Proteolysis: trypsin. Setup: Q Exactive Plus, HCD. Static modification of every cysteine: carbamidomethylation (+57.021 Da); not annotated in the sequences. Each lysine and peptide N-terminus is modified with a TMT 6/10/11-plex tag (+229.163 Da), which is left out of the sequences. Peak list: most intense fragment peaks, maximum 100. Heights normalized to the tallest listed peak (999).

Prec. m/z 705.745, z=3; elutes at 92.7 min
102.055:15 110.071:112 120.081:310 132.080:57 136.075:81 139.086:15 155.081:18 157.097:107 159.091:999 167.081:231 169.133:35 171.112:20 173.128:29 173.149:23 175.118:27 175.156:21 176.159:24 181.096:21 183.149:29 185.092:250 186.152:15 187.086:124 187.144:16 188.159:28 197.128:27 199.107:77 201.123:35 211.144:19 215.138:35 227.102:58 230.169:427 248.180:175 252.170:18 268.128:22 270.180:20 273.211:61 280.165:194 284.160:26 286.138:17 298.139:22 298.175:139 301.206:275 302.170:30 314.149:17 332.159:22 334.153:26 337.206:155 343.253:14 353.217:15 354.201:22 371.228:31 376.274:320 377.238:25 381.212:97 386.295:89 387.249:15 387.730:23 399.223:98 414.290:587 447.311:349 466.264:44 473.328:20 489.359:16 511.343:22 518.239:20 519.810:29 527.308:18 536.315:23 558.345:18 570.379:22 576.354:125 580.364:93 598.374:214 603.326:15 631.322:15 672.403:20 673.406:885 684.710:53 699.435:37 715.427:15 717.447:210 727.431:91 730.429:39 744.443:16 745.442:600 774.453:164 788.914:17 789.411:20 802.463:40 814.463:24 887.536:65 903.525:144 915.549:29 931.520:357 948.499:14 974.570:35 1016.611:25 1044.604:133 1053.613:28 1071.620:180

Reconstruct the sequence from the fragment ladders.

With a charge of 3+, the precursor at m/z 705.745 amounts to 2114.213 Da as a neutral molecule.

Start at 19.018 (water plus a proton) and follow the y series from the C-terminus:
y1 376.274: +357.256 = K(+229.16)
y2 447.311: +71.037 = A
y3 576.354: +129.043 = E
y4 673.406: +97.052 = P
y5 774.453: +101.047 = T
y6 887.536: +113.083 = L/I
y7 974.570: +87.034 = S
y8 1071.620: +97.050 = P
MH+ minus the last y ion: 1043.60 = an unresolved gap

b series read N-terminus first; origin at a proton (1.007):
b1 301.206: +300.199 = A with the terminal +229.16
b2 414.290: +113.084 = L/I
b3 511.343: +97.053 = P
b4 598.374: +87.031 = S
b5 745.442: +147.068 = F
b6 931.520: +186.078 = W
b7 1044.604: +113.084 = L/I

We match the spectrum to ALPSFWIPSLTPEAK, calculated mass 2114.218 Da. The steps do not tell L from I, so the letters chosen there are not shown by the ladders.

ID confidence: secure, 99%
Ions assigned: imm(W) (159.091), y4 (673.406), b5 (745.442), b2 (414.290), cleaved tag (230.169), b6 (931.520), y2 (447.311), y1 (376.274), imm(F) (120.081), b1 (301.206), internal PS (185.092), internal PS-H2O (167.081), b4 (598.374), a5 (717.447), y3-NH3++ (280.165), y8 (1071.620), y5 (774.453), y4++ (337.206), a6 (903.525), internal LPS (298.175), b7 (1044.604), y3 (576.354), internal PS-CO (157.097), internal PSLT (399.223), b4-H2O (580.364), b5-H2O (727.431), a2 (386.295), internal TP (199.107), y6 (887.536), a1 (273.211), internal PE (227.102), internal SL (201.123), internal LT (215.138), y7 (974.570), internal SLT (302.170), internal SL-CO (173.128), internal LP-CO (183.149), y8-H2O (1053.613), internal LT-H2O (197.128), internal SLT-H2O (284.160), internal FW (334.153), a7 (1016.611), y5++ (387.730), y8++ (536.315), b3 (511.343), internal PEA (298.139), a4 (570.379), internal PSF (332.159), internal TP-H2O (181.096), internal TP-CO (171.112), internal PSFW (518.239), internal LP (211.144), y3-H2O (558.345), y8-H2O++ (527.308), internal PSF-H2O (314.149), internal LT-CO (187.144), internal PSFWI (631.322), imm(E) (102.055)